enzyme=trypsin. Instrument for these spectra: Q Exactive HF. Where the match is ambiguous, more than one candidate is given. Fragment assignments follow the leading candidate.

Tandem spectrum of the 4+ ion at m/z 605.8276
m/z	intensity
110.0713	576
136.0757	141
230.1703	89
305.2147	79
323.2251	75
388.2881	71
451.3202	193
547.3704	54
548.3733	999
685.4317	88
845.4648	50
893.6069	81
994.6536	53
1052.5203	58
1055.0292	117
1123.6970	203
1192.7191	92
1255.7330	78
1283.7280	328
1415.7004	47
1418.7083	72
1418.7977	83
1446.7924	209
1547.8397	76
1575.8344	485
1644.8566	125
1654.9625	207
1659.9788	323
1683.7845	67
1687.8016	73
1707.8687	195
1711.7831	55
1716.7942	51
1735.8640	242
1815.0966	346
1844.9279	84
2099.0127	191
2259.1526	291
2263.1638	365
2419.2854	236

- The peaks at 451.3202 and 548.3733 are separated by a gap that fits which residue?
  The residue mass of proline (P) is 97.0528, which matches the gap of 97.0531.

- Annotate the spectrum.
  y_1+ at 451.3202, y_2+ at 548.3733, y_3+ at 685.4317, y_4+ at 845.4648, y_11+ at 1683.7845, b_3+ at 893.6069, b_4+ at 994.6536, b_5+ at 1123.6970, b_6+ at 1283.7280, b_7+ at 1446.7924, b_8+ at 1575.8344, b_9+ at 1735.8640, a_6+ at 1255.7330, a_7+ at 1418.7977, a_8+ at 1547.8397, a_9+ at 1707.8687, immonium H at 110.0713, immonium Y at 136.0757, tag ion at 305.2147

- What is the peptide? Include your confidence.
  [TMTpro]-K[TMTpro]GVTEC[Carbamidomethyl]YEC[Carbamidomethyl]HPK[TMTpro] (high, 99%)

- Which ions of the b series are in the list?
  b3, b4, b5, b6, b7, b8 and b9.

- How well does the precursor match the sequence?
  Calculated m/z 605.8275 implies an error of +0.1 ppm.

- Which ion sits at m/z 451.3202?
  The ion y_1+ accounts for m/z 451.3202: the last residue (K), charge 1+.